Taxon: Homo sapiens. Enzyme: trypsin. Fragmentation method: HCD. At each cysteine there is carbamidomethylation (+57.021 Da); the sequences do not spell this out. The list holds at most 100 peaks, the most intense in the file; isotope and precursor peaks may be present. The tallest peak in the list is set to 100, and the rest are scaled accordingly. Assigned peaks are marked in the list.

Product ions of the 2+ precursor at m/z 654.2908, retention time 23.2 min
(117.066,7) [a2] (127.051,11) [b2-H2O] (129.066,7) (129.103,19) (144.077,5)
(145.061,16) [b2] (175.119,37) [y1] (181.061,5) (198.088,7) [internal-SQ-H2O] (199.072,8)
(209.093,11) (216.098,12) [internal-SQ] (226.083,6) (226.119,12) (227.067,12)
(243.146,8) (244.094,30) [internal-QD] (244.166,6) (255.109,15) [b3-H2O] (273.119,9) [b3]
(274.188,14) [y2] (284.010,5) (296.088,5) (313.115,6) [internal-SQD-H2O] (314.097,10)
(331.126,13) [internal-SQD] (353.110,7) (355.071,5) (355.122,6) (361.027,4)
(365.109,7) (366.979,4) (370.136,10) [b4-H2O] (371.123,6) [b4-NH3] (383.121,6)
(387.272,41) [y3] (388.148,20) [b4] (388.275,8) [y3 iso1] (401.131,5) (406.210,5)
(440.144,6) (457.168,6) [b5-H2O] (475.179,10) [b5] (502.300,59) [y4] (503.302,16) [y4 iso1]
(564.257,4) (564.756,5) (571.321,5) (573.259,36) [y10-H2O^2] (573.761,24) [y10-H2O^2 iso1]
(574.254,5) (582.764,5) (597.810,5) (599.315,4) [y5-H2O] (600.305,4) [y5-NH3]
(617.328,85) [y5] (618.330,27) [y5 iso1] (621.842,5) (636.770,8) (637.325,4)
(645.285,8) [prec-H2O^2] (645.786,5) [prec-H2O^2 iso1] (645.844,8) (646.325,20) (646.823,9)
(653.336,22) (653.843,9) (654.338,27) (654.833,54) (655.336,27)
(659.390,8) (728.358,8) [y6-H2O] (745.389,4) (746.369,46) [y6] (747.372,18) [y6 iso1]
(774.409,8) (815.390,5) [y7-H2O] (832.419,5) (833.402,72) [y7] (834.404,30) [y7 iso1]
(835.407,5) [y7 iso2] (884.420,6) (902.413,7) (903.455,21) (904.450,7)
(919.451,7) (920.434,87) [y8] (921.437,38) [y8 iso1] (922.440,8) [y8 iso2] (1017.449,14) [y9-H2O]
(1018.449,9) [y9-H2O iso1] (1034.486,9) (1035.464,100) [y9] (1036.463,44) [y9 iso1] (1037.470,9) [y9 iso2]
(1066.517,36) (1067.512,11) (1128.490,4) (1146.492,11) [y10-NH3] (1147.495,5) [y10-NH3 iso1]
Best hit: GSQDSSEN(deam)DLVR [high]
PTMs: deamidation on N8; Formula: C50H82N16O25; Calculated monoisotopic mass: 1306.5637 Da; Precursor error: +2.6 ppm; Protein's organism: Homo sapiens; Neutral mass: 1306.567 Da; Stretches of unproven order: G1-S2